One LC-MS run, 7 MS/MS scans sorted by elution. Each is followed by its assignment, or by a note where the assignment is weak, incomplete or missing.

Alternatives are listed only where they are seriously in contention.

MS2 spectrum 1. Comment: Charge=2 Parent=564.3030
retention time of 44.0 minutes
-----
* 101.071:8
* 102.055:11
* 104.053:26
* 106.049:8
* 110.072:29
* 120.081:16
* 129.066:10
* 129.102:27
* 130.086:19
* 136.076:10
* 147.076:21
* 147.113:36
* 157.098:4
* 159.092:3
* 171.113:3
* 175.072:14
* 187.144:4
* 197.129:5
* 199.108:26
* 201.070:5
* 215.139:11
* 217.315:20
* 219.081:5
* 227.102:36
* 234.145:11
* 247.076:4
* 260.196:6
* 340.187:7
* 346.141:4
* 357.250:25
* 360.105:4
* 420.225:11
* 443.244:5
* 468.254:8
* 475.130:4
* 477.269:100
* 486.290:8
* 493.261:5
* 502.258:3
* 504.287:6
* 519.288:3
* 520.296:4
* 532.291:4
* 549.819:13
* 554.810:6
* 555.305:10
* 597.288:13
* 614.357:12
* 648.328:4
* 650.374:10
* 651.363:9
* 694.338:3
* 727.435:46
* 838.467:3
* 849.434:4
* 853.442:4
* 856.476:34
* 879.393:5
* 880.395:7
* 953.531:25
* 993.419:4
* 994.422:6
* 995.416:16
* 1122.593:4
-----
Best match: SSPEIQEPIK
Certainty: 99%
Bonds covered: 8 of 9 | Species: Mus musculus
Peak annotations: 101.071 is imm. Q | 102.055 is imm. E | 129.102 is y1-H2O | 130.086 is y1-NH3 | 147.076 is a2 | 147.113 is y1 | 175.072 is b2 | 199.108 is internal PE-CO | 227.102 is internal PE | 260.196 is y2 | 340.187 is internal PEI | 357.250 is y3 | 420.225 is y7-NH3++ | 477.269 is y8++ | 486.290 is y4 | 597.288 is internal PEIQE | 614.357 is y5 | 694.338 is internal PEIQEP | 727.435 is y6 | 838.467 is y7-H2O | 856.476 is y7 | 953.531 is y8

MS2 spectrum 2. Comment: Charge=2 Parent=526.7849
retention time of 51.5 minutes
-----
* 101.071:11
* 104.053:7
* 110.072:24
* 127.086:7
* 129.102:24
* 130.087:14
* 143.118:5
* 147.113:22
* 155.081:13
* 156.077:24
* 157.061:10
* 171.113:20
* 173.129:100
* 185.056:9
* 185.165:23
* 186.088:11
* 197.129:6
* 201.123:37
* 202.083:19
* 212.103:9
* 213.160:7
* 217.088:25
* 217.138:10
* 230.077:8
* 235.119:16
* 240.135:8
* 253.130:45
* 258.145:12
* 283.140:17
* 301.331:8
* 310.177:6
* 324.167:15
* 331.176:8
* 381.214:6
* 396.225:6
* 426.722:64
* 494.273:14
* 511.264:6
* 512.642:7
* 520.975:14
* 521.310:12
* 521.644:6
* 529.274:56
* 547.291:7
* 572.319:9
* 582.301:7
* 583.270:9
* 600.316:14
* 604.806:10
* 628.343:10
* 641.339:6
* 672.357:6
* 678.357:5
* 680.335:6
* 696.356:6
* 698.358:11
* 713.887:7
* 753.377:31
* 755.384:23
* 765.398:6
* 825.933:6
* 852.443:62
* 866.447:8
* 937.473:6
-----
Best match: TVVGLSDAYK
Certainty: 99%
Bonds covered: 7 of 9 | Species: Mus musculus
Peak annotations: 129.102 is y1-H2O | 130.087 is y1-NH3 | 147.113 is y1 | 173.129 is a2 | 201.123 is b2 | 240.135 is internal GLS-H2O | 258.145 is internal GLS | 310.177 is y2 | 381.214 is y3 | 426.722 is y8++ | 583.270 is y5 | 672.357 is b7 | 696.356 is y6 | 753.377 is y7 | 852.443 is y8

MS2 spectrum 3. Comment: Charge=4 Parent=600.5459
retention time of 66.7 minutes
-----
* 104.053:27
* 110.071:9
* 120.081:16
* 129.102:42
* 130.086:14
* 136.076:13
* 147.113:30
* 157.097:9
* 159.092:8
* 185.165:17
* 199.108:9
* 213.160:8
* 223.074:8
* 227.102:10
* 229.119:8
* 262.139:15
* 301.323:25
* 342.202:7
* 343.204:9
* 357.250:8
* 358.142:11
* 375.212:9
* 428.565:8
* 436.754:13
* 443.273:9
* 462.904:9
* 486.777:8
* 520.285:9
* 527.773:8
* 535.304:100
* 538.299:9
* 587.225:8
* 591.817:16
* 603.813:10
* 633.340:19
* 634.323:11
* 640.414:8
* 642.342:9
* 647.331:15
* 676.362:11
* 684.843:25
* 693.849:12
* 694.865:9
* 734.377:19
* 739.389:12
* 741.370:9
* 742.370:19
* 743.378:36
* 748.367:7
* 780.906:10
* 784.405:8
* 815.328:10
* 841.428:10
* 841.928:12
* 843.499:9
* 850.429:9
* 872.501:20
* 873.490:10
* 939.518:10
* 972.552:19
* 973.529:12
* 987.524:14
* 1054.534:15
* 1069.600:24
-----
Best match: GVSGSCNIDVVCPEGD[Dehydrated]GRRDIIR
Certainty: 30%
Peak annotations: 129.102 is a2 | 157.097 is b2 | 443.273 is y7++ | 587.225 is b7-H2O | 633.340 is y11++ | 684.843 is y12++ | 734.377 is y13++ | 748.367 is y21+++ | 815.328 is b9-H2O | 841.428 is y15++ | 841.928 is y15++ iso1

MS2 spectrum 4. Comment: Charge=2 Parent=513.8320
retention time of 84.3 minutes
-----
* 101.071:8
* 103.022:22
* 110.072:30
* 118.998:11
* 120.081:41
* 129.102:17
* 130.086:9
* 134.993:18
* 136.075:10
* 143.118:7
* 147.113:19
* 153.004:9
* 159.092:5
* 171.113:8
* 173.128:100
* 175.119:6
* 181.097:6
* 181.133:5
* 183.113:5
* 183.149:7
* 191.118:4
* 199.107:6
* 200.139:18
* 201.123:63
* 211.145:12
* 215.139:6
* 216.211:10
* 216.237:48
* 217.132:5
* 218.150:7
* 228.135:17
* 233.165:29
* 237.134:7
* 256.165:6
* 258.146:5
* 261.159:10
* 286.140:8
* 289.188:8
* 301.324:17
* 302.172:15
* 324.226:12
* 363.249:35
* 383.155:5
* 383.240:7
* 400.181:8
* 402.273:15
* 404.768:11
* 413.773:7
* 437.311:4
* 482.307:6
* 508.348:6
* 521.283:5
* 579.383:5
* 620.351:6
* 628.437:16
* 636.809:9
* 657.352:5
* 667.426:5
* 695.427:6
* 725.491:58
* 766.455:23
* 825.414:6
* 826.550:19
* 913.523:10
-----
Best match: SLTPLILAAK
Certainty: 50%
Other contenders: SLTPLIIAAK, probability 50%
Peak annotations for the leading candidate: 129.102 is y1-H2O | 130.086 is y1-NH3 | 147.113 is y1 | 171.113 is internal TP-CO | 173.128 is a2 | 181.097 is internal TP-H2O | 183.113 is b2-H2O | 183.149 is internal PL-CO | 199.107 is internal TP | 200.139 is y2-H2O | 201.123 is b2 | 211.145 is internal PL | 215.139 is internal LT | 218.150 is y2 | 256.165 is internal LAA | 289.188 is y3 | 302.172 is b3 | 324.226 is internal PLI | 363.249 is y7++ | 402.273 is y4 | 404.768 is y8-H2O++ | 413.773 is y8++ | 437.311 is internal PLIL | 508.348 is internal PLILA | 579.383 is internal PLILAA | 628.437 is y6 | 725.491 is y7

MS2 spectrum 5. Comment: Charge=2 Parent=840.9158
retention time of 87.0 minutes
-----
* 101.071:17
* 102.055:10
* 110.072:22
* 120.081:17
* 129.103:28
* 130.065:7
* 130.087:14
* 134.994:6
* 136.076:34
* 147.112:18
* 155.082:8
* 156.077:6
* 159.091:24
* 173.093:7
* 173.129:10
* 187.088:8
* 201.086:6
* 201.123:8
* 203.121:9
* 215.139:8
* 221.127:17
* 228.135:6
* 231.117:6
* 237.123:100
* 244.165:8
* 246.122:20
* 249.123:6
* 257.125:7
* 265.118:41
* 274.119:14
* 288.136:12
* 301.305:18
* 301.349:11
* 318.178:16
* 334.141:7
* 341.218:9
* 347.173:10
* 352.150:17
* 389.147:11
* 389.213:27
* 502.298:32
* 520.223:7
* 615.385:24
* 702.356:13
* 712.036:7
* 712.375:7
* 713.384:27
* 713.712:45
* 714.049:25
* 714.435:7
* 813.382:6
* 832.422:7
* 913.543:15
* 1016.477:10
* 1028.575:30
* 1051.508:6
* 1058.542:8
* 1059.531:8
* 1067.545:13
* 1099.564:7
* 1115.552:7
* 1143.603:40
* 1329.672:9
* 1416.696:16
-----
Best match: TYSWDN[Deamidated]AQVILAGNK
Certainty: 99%
Bonds covered: 10 of 14 | Species: Mus musculus
Peak annotations: 101.071 is imm. Q | 129.103 is y1-H2O | 130.087 is y1-NH3 | 136.076 is imm. Y | 147.112 is y1 | 159.091 is imm. W | 228.135 is internal QV | 237.123 is a2 | 246.122 is internal SW-CO | 265.118 is b2 | 274.119 is internal SW | 318.178 is y3 | 334.141 is b3-H2O | 341.218 is internal QVI | 352.150 is b3 | 389.147 is internal SWD | 389.213 is y4 | 502.298 is y5 | 520.223 is b4-H2O | 615.385 is y6 | 913.543 is y9 | 1028.575 is y10 | 1143.603 is y11 | 1329.672 is y12 | 1416.696 is y13

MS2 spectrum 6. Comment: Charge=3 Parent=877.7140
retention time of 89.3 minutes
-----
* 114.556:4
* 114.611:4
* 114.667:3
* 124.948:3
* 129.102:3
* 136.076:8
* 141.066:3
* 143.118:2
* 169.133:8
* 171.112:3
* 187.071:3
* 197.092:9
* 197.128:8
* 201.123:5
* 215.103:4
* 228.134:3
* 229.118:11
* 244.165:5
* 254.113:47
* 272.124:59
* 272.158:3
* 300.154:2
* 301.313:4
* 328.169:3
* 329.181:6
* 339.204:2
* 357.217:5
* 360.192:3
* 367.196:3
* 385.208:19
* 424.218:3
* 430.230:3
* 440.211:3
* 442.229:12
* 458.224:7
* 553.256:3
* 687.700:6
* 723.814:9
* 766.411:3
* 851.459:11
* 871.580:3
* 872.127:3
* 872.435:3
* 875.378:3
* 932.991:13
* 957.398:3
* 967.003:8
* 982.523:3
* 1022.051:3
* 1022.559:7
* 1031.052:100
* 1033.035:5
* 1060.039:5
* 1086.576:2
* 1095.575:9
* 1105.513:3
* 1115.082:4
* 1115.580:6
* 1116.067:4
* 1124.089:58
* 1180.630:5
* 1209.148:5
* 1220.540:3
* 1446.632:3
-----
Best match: VEYPVMYSTDPEN[Deamidated]GHMFNCIQR
Certainty: 40%
Peak annotations: 136.076 is imm. Y | 201.123 is a2 | 229.118 is b2 | 553.256 is y9++ | 723.814 is y12++ | 875.378 is y15++ | 1105.513 is y9 | 1220.540 is y10 | 1446.632 is y12

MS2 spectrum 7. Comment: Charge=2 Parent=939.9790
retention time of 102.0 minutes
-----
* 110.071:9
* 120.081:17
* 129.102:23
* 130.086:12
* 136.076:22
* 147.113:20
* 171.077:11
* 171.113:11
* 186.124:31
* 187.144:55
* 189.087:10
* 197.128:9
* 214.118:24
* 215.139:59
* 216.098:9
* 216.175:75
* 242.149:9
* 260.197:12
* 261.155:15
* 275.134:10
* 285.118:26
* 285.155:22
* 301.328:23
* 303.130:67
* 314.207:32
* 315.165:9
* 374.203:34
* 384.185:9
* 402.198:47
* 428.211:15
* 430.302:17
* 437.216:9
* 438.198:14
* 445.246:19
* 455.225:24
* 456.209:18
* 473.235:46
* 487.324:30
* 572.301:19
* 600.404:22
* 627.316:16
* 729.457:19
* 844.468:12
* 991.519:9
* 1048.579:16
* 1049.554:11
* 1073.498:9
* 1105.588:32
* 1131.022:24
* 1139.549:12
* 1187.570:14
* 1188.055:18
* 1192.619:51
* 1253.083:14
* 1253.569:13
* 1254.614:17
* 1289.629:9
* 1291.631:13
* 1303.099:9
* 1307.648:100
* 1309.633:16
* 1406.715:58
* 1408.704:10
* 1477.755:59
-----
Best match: STNVAVDSGGFDELGGLLK
Certainty: 99%
Bonds covered: 12 of 18 | Species: Mus musculus
Peak annotations: 120.081 is imm. F | 129.102 is y1-H2O | 130.086 is y1-NH3 | 147.113 is y1 | 171.077 is b2-H2O | 171.113 is internal VA | 186.124 is internal NV-CO | 189.087 is b2 | 214.118 is internal NV | 216.098 is internal TN | 260.197 is y2 | 275.134 is a3 | 285.118 is b3-H2O | 285.155 is internal NVA | 303.130 is b3 | 315.165 is internal TNV | 374.203 is a4 | 384.185 is b4-H2O | 402.198 is b4 | 430.302 is y4 | 455.225 is b5-H2O | 456.209 is b5-NH3 | 473.235 is b5 | 487.324 is y5 | 572.301 is b6 | 600.404 is y6 | 1105.588 is y11 | 1192.619 is y12 | 1289.629 is y13-H2O | 1307.648 is y13 | 1406.715 is y14 | 1477.755 is y15

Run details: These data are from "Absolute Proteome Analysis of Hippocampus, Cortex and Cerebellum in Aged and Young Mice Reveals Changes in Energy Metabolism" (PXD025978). Organism of origin: Mus musculus. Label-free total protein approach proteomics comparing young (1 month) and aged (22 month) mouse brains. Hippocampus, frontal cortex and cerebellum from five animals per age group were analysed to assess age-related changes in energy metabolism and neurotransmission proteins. Protease: trypsin. Instrument = Q Exactive HF; fragmentation = HCD.